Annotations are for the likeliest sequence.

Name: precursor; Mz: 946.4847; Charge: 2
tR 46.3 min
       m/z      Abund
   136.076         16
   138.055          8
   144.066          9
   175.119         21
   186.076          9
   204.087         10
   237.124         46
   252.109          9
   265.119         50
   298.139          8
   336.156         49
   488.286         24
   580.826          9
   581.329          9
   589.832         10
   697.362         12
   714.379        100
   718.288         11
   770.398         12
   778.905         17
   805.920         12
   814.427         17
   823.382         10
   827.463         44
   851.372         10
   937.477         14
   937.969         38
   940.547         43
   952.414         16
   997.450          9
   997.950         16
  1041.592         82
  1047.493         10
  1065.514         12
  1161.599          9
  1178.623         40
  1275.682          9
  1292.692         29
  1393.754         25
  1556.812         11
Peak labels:
- 175.119: y_1 +R
- 488.286: y_4 +ALE
- 714.379: y_6 +PE
- 827.463: y_7 +L
- 940.547: y_8 +L
- 1041.592: y_9 +T
- 589.832: y_10(2+) +H
- 1292.692: y_11 +N
- 1393.754: y_12 +T
- 1556.812: y_13 +Y
- 778.905: y_13(2+)
- 814.427: y_14(2+) +A
- 265.119: b_2 +TY
- 336.156: b_3 +A
- 851.372: b_7
- 952.414: b_8 +T
- 1065.514: b_9 +L
- 580.826: y_10-H2O(2+)
- 1275.682: y_11-NH3
- 770.398: y_13-NH3(2+)
- 805.920: y_14-NH3(2+)
- 1047.493: b_9-H2O
- 237.124: a_2
- 937.477: prec-H2O(2+)
- 937.969: prec-NH3(2+)
- 252.109: NH internal
- 298.139: PEA internal
- 136.076: imm(Y)
- 581.329: y_10-H2O(2+) isotope
Leading candidate: TYAYTNHTLLPEALER (confidence 99%)
Modified residues: none
Explained intensity: 84%
Backbone bonds with an ion: 11 of 15
Observed mass: 1890.955 Da
Order not fixed by the main ion series: T1-Y2, P11-E12, A13-E15

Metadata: Protein digestion was performed with trypsin. Fragmentation by HCD.